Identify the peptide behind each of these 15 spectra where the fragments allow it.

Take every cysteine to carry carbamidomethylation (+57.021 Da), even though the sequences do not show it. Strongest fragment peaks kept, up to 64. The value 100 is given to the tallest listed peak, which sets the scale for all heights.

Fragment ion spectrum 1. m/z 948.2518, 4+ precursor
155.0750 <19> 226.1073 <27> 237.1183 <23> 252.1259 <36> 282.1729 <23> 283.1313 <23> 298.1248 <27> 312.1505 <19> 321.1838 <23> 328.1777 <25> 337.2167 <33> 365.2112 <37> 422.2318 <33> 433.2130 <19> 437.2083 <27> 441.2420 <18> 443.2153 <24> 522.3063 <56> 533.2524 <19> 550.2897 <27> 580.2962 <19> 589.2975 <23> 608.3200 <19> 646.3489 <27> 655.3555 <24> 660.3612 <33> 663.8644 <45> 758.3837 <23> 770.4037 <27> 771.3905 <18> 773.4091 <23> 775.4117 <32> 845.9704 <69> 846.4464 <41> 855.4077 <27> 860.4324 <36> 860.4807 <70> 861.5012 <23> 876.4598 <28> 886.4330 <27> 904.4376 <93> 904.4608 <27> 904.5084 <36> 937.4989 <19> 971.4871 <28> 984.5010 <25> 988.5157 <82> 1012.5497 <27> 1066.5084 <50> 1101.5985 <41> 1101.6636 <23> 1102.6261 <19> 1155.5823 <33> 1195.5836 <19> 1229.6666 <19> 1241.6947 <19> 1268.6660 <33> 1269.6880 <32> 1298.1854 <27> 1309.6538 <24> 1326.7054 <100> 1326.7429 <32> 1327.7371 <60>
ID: VLDLSGNALEALPPGQGLGPAEPPGLPQLQSLNLSGNR (confidence 60%)
Precursor neutral mass: 3788.978 Da
Fragment matches:
ion	m/z
y4	433.2130
y12-NH3++	655.3555
y12++	663.8644
b8	770.4037
y16++	845.9704
y18-NH3++	937.4989
y9-NH3	971.4871
y9	988.5157
b10	1012.5497
y10	1101.5985
y11	1229.6666
y12	1326.7054

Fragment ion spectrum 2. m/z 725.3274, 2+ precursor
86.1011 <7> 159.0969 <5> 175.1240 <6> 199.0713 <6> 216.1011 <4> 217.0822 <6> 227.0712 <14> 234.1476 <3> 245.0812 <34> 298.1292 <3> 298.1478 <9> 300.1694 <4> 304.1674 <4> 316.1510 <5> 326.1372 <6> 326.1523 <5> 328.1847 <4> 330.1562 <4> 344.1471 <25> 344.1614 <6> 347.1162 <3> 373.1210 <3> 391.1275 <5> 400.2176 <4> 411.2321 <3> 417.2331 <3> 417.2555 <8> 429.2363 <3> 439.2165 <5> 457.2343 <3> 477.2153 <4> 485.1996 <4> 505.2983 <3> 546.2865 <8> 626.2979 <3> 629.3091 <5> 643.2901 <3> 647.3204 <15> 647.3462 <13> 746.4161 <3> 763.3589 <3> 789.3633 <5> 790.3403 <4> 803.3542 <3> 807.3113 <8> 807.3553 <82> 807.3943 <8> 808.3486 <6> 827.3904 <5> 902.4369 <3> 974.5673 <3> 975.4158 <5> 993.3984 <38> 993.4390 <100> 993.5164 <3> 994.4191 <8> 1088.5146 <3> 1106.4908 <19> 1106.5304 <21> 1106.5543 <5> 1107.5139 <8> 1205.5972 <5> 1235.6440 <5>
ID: EDVLWCTELER (confidence 99%)
Monoisotopic mass: 1448.6606 Da
Error: -14.0 ppm
Intensity explained: 62%
Bonds covered: 8 of 10
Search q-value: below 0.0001
Precursor neutral mass: 1448.640 Da
Residues whose order the peaks leave open: E1-D2, E10-R11
Fragment matches:
ion	m/z
a2	217.0822
b2-H2O	227.0712
b2	245.0812
y2	304.1674
a3	316.1510
b3-H2O	326.1372
b3	344.1471
int(WC)	347.1162
int(CTE-H2O)	373.1210
int(CTE)	391.1275
y3-NH3	400.2176
y3	417.2555
a4	429.2363
b4-H2O	439.2165
b4	457.2343
y4	546.2865
y5	647.3462
y6-H2O	789.3633
y6-NH3	790.3403
b6	803.3542
y6	807.3553
y7-H2O	975.4158
y7	993.4390
y8-H2O	1088.5146
y8	1106.5304
y9	1205.5972

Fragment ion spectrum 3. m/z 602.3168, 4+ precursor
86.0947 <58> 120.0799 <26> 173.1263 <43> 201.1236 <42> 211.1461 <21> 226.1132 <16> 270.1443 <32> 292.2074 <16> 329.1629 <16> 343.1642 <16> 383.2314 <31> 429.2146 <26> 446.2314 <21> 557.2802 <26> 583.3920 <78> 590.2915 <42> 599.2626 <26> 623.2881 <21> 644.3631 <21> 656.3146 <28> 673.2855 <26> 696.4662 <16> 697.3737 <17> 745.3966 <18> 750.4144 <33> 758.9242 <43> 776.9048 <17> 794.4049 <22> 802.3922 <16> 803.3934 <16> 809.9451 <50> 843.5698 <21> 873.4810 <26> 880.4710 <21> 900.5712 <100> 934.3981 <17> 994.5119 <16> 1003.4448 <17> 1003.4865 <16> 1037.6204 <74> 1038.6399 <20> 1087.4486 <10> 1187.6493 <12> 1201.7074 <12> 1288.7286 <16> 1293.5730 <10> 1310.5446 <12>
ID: LSSIIDCTGTASYHGFLPVLVR (confidence 90%)
Monoisotopic mass: 2405.2413 Da
Error: -1.3 ppm
Intensity explained: 50%
Bonds covered: 7 of 21
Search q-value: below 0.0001
Precursor neutral mass: 2405.238 Da
Residues whose order the peaks leave open: L1-S2, S3-T8, G9-A11, S12-Y13, G15-F16, P18-R22
Fragment matches:
ion	m/z
imm L/I	86.0947
imm F	120.0799
a2	173.1263
b2	201.1236
int(LP)	211.1461
b3-H2O	270.1443
b4-H2O	383.2314
y5	583.3920
y11++	644.3631
y6	696.4662
y14-NH3++	750.4144
y14++	758.9242
y8	900.5712
y18-H2O++	994.5119
y9	1037.6204

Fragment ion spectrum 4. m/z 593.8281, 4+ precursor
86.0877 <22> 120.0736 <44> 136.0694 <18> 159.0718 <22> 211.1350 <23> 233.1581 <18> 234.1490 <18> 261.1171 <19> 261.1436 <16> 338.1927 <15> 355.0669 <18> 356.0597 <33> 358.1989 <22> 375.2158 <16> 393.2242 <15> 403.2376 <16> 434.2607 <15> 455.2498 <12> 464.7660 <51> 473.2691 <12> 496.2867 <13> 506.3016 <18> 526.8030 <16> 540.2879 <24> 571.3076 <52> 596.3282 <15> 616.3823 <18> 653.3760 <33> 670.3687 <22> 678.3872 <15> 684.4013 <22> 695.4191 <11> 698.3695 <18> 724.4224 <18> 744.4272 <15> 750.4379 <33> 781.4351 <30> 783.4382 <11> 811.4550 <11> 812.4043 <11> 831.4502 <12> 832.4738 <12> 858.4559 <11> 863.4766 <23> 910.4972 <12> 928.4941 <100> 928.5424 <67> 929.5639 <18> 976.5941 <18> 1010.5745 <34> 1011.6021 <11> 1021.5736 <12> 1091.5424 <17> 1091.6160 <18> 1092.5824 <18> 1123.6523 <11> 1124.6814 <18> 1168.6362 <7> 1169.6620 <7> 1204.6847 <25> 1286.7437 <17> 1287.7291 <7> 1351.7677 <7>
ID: SAFLAAHIPLFLYPFLHTVSK (confidence 90%)
Monoisotopic mass: 2371.3093 Da
Error: -10.9 ppm
Intensity explained: 27%
Bonds covered: 8 of 20
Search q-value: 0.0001
Precursor neutral mass: 2371.283 Da
Residues whose order the peaks leave open: S1-H7, P9-L10, L12-Y13, P14-F15, L16-H17, T18-V19, S20-K21
Fragment matches:
ion	m/z
y2	234.1490
int(LAAH)	393.2242
int(AFLA)	403.2376
y4	434.2607
y8++	464.7660
a7	670.3687
y6	684.4013
b7	698.3695
y13++	781.4351
b8	811.4550
y8-H2O	910.4972
y8	928.5424
b10	1021.5736
b11	1168.6362
y10	1204.6847
y11	1351.7677

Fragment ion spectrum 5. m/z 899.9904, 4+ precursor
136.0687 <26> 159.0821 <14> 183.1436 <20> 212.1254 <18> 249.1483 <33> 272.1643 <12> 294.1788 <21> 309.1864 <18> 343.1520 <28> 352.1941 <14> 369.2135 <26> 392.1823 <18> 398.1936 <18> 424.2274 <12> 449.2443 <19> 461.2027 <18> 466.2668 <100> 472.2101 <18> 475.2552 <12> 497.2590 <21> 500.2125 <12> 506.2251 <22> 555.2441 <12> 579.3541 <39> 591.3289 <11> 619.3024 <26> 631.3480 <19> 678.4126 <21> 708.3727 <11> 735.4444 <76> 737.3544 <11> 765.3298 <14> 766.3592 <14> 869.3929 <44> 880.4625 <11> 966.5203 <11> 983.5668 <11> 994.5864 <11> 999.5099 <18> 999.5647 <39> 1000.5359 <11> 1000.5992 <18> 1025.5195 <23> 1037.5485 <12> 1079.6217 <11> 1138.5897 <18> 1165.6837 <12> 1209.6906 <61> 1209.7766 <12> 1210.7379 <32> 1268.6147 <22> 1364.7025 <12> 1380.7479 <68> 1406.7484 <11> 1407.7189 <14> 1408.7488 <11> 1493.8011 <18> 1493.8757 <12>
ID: YLNDLYILELRPGSGVVAWDIPITYGVLPPPR (confidence 60%)
Precursor neutral mass: 3595.932 Da
Fragment matches:
ion	m/z
y2	272.1643
y3-NH3	352.1941
y4-NH3	449.2443
y4	466.2668
b4	506.2251
y5	579.3541
b5	619.3024
y6	678.4126
y7	735.4444
b6-NH3	765.3298
y18-H2O++	966.5203
y9	999.5647
y11	1209.6906
b11	1406.7484

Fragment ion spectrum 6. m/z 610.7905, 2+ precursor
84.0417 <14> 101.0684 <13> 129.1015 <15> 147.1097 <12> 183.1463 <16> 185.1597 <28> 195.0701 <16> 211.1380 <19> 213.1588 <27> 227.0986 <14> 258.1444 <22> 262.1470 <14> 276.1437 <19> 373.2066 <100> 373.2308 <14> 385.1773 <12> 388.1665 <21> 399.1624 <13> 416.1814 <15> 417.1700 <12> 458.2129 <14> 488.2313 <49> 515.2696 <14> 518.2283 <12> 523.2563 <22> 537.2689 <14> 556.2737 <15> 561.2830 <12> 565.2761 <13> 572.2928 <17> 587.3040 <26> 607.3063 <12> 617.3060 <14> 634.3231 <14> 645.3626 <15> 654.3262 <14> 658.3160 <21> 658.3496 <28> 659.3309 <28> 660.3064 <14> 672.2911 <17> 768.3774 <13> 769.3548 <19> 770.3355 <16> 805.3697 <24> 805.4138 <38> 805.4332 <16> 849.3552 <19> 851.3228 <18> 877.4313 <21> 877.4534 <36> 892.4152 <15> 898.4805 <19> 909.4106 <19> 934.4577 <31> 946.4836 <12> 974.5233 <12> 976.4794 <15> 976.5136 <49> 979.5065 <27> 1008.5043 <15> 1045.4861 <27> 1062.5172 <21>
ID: SAQEFAVDPEK (confidence 99%)
Monoisotopic mass: 1219.5721 Da
Error: -4.6 ppm
Intensity explained: 31%
Bonds covered: 7 of 10
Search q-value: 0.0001
Precursor neutral mass: 1219.566 Da
Residues whose order the peaks leave open: S1-A2, P9-K11
Fragment matches:
ion	m/z
y1-H2O	129.1015
y2-H2O	258.1444
y3	373.2066
b4	416.1814
y4	488.2313
y9-NH3++	523.2563
y5	587.3040
y6	658.3496
y7	805.4138
y8	934.4577
y9-NH3	1045.4861
y9	1062.5172

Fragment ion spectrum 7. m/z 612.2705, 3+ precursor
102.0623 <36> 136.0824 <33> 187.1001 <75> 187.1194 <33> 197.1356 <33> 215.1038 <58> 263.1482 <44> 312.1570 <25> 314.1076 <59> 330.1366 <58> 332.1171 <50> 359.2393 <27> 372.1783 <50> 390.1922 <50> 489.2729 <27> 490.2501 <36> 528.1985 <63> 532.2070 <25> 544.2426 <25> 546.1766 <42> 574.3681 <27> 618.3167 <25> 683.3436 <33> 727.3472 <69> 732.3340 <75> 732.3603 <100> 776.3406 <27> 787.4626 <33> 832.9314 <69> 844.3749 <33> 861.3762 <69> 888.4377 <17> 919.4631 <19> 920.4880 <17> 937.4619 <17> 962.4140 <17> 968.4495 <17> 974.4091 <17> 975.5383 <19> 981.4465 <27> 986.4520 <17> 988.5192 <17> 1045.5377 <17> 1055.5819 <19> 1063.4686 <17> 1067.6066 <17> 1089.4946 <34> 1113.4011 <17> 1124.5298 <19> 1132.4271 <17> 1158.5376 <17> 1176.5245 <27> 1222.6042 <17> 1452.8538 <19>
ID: DVDSEISDLENEVENK (confidence 90%)
Monoisotopic mass: 1833.8116 Da
Error: -11.9 ppm
Intensity explained: 27%
Bonds covered: 8 of 15
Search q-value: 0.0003
Precursor neutral mass: 1833.790 Da
Residues whose order the peaks leave open: D1-V2, S4-I6, D8-E10, E14-K16
Fragment matches:
ion	m/z
b2	215.1038
b3	330.1366
y3	390.1922
y4	489.2729
b5-H2O	528.1985
y5	618.3167
y6	732.3603
y7-NH3	844.3749
y9	1089.4946
y10-H2O	1158.5376
y10	1176.5245

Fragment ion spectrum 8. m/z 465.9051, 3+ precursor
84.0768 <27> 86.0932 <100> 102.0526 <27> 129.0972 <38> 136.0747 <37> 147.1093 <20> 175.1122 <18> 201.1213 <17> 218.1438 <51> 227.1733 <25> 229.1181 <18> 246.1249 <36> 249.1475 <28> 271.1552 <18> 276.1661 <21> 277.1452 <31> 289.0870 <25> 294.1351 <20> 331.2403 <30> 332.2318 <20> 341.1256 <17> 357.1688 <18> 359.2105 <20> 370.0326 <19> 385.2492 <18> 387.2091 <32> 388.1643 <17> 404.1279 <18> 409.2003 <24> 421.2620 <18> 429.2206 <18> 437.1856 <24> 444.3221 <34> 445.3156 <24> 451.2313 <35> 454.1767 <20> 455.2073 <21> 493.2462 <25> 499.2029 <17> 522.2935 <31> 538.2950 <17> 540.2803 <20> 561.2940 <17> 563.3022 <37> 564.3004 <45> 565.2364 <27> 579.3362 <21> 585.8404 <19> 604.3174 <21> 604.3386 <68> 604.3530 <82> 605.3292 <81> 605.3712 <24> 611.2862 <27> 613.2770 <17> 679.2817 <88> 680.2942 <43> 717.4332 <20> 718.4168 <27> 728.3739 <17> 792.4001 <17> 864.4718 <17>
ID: IYCQNLCLLAK (confidence 99%)
Monoisotopic mass: 1394.7050 Da
Error: -8.3 ppm
Intensity explained: 20%
Bonds covered: 6 of 10
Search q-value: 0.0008
Precursor neutral mass: 1394.693 Da
Residues whose order the peaks leave open: I1-C3, L9-K11
Fragment matches:
ion	m/z
imm Y	136.0747
y2-NH3	201.1213
y3	331.2403
b3	437.1856
y4	444.3221
b4	565.2364
y5	604.3530
b5	679.2817
y6	717.4332

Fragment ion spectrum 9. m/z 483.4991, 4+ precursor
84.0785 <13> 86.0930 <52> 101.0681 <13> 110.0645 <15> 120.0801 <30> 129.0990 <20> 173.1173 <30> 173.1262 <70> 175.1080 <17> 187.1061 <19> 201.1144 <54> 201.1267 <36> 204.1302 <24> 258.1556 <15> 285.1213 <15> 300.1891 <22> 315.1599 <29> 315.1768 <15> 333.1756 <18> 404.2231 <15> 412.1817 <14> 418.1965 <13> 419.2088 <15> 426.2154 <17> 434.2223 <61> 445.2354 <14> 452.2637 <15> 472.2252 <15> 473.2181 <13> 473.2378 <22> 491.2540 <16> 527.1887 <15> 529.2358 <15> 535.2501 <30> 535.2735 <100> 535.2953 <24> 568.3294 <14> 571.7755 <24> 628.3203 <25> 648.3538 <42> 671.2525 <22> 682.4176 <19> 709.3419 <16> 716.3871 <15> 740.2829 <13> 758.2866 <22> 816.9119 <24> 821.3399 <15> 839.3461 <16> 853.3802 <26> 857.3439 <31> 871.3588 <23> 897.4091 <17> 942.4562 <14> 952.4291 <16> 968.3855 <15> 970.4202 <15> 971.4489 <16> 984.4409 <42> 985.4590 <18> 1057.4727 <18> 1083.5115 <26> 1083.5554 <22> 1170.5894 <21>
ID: TVVSGSCAAHSLLITTEGK (confidence 90%)
Monoisotopic mass: 1929.9830 Da
Error: -8.1 ppm
Intensity explained: 29%
Bonds covered: 8 of 18
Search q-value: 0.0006
Precursor neutral mass: 1929.967 Da
Residues whose order the peaks leave open: T1-V2, S4-S11, G18-K19
Fragment matches:
ion	m/z
a2	173.1262
y2-NH3	187.1061
b2	201.1267
y2	204.1302
b3	300.1891
y3	333.1756
y4	434.2223
b11++	529.2358
y5	535.2735
y6	648.3538
b10-H2O	952.4291
b11	1057.4727

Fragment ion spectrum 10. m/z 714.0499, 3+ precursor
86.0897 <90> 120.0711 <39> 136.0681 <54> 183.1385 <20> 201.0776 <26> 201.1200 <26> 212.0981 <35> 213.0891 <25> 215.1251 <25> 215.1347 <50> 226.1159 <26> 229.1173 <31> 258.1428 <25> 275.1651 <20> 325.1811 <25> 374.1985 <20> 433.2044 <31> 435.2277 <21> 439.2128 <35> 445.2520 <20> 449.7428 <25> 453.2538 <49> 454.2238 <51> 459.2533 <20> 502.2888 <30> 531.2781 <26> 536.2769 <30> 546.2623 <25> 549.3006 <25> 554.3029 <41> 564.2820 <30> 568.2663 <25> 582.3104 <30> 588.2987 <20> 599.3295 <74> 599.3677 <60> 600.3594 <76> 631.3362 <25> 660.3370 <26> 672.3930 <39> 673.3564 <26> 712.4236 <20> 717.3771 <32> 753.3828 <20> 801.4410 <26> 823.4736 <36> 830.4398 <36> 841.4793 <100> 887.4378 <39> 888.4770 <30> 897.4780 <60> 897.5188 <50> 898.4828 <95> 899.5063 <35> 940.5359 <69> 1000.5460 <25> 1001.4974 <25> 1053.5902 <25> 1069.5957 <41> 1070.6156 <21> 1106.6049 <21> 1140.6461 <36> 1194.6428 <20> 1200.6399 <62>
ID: EIVDPLYGIAEVEIPNIQK (confidence 90%)
Monoisotopic mass: 2139.1463 Da
Error: -8.6 ppm
Intensity explained: 22%
Bonds covered: 8 of 18
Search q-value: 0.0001
Precursor neutral mass: 2139.128 Da
Residues whose order the peaks leave open: E1-Y7, I14-P15, N16-K19
Fragment matches:
ion	m/z
y2-NH3	258.1428
b4-H2O	439.2128
y4	502.2888
b5-H2O	536.2769
y6	712.4236
y7-H2O	823.4736
b7	830.4398
y7	841.4793
b8	887.4378
y8	940.5359
b9	1000.5460
y9	1069.5957
y10	1140.6461

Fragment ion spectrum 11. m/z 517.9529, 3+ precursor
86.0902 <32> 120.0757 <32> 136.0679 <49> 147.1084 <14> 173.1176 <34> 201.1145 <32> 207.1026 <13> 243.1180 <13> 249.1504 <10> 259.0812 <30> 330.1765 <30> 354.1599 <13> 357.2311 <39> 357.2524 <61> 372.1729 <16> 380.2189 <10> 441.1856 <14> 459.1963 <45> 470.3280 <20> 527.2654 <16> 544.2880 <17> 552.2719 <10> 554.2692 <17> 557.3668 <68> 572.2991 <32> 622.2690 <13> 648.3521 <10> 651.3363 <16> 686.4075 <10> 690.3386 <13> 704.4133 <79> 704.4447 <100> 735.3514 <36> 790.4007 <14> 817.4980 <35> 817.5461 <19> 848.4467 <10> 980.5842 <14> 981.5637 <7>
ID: SLEEIYLFSLPIK (confidence 99%)
Monoisotopic mass: 1550.8596 Da
Error: -14.6 ppm
Intensity explained: 33%
Bonds covered: 6 of 12
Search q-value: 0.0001
Precursor neutral mass: 1550.837 Da
Residues whose order the peaks leave open: S1-I5, P11-K13
Fragment matches:
ion	m/z
y3	357.2524
y4	470.3280
y5	557.3668
b5	572.2991
y6	704.4447
b6	735.3514
b7	848.4467
y8	980.5842

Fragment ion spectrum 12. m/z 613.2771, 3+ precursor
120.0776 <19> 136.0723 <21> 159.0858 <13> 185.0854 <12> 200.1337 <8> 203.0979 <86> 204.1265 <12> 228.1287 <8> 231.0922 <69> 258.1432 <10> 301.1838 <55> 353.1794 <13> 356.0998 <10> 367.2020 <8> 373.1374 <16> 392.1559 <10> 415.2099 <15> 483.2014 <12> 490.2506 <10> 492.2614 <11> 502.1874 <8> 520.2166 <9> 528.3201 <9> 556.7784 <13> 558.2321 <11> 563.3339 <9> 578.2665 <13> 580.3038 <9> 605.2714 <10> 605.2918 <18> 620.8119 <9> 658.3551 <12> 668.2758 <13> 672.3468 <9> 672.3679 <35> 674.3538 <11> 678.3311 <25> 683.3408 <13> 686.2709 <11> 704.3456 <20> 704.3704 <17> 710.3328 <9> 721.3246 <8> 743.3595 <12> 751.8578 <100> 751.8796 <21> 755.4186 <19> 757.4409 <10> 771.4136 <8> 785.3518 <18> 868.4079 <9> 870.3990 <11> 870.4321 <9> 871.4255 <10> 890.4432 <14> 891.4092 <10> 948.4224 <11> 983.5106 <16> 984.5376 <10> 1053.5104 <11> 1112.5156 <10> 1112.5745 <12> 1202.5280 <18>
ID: EPGSGSGGGVYWVDSQQK (confidence 90%)
Monoisotopic mass: 1836.8279 Da
Error: -10.0 ppm
Intensity explained: 12%
Bonds covered: 5 of 17
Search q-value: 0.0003
Precursor neutral mass: 1836.809 Da
Residues whose order the peaks leave open: E1-G9, D14-K18
Fragment matches:
ion	m/z
y2-NH3	258.1432
y5	605.2918
b9-H2O	668.2758
b9	686.2709
y6	704.3456
b10	785.3518
y7	890.4432
b11	948.4224
y8	1053.5104

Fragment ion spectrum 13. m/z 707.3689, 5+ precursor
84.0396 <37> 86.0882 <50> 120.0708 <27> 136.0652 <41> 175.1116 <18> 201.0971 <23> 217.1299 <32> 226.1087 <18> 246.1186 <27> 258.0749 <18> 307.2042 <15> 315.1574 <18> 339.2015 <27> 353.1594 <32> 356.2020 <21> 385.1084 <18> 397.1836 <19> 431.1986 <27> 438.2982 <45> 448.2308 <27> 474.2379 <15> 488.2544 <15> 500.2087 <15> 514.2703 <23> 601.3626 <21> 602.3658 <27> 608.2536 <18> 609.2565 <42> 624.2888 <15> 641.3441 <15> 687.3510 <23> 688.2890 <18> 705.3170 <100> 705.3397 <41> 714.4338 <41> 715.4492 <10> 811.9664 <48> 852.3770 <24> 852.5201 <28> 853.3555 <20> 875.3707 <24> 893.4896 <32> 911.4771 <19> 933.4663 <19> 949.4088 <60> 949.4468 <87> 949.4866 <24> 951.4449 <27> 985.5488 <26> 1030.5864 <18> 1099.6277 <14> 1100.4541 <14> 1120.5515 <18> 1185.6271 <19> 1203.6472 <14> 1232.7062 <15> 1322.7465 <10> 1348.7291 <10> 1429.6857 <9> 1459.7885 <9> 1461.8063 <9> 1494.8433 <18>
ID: KPVIYLSAAARPGLGQYLCNQLGLPFPCLCR (confidence 90%)
Monoisotopic mass: 3531.8305 Da
Error: -6.3 ppm
Intensity explained: 31%
Bonds covered: 10 of 30
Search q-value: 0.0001
Precursor neutral mass: 3531.808 Da
Residues whose order the peaks leave open: K1-I4, L6-G15, L18-L24, L29-R31
Fragment matches:
ion	m/z
y5++	353.1594
y3-NH3	431.1986
b4	438.2982
y3	448.2308
b5	601.3626
y4	608.2536
y5-NH3	688.2890
y5	705.3170
b16++	811.9664
y6	852.3770
b17++	893.4896
y7	949.4468
b15	1494.8433

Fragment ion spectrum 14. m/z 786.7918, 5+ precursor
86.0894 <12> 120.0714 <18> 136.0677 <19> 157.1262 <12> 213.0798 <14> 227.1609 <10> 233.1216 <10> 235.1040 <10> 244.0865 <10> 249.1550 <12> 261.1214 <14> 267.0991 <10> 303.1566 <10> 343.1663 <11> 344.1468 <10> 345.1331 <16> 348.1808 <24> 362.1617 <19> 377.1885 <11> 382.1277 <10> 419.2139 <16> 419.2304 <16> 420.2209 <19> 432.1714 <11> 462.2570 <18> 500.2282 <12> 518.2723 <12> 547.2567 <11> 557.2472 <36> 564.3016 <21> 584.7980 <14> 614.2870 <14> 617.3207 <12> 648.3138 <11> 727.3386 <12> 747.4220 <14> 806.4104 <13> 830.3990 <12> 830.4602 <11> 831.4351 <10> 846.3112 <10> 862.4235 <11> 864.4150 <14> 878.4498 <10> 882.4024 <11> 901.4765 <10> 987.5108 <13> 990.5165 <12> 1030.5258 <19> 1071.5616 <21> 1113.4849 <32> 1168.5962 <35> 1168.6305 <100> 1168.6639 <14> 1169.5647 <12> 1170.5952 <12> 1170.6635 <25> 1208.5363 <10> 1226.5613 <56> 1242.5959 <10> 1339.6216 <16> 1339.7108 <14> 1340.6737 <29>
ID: ALYAIPGLDYVSHEDILPYTSTDQVPIQHELFER (confidence 60%)
Precursor neutral mass: 3928.923 Da
Fragment matches:
ion	m/z
b4	419.2304
y9++	584.7980
y13++	806.4104
y6	830.3990
y17++	1030.5258
y8	1071.5616
y9	1168.5962

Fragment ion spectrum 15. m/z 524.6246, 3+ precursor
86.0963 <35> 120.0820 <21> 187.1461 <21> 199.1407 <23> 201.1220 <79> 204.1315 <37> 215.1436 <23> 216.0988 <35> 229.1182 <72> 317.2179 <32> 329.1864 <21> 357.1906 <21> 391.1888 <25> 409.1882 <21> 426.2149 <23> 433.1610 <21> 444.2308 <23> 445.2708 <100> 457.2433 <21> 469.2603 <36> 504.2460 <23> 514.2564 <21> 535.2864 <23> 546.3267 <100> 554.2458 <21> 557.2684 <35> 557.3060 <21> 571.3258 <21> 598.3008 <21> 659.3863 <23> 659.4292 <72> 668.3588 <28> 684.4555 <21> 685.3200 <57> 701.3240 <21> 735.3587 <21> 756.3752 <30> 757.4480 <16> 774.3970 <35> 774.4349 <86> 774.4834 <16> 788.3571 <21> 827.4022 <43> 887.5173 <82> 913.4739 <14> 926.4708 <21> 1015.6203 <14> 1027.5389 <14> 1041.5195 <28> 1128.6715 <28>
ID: DISQLQIDLTGALGK (confidence 99%)
Monoisotopic mass: 1570.8566 Da
Error: -3.0 ppm
Intensity explained: 41%
Bonds covered: 9 of 14
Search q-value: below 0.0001
Precursor neutral mass: 1570.852 Da
Residues whose order the peaks leave open: D1-I2, S3-Q4, L5-Q6, G11-A12, G14-K15
Fragment matches:
ion	m/z
imm L/I	86.0963
a2	201.1220
y2	204.1315
b2	229.1182
y3	317.2179
y5	445.2708
int(SQLQ)	457.2433
y6	546.3267
y8	774.4349
y9	887.5173
b8	913.4739
y11	1128.6715

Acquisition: This one is from Homo sapiens. Deep one-shot shotgun proteome profiling of a human induced pluripotent stem cell line using a two-meter monolithic silica C18 capillary column without prefractionation. Measurements were done in triplicate to build a customized protein database; there are no experimental groups. The protein sample was treated with trypsin for digestion. Data were collected on TripleTOF 5600.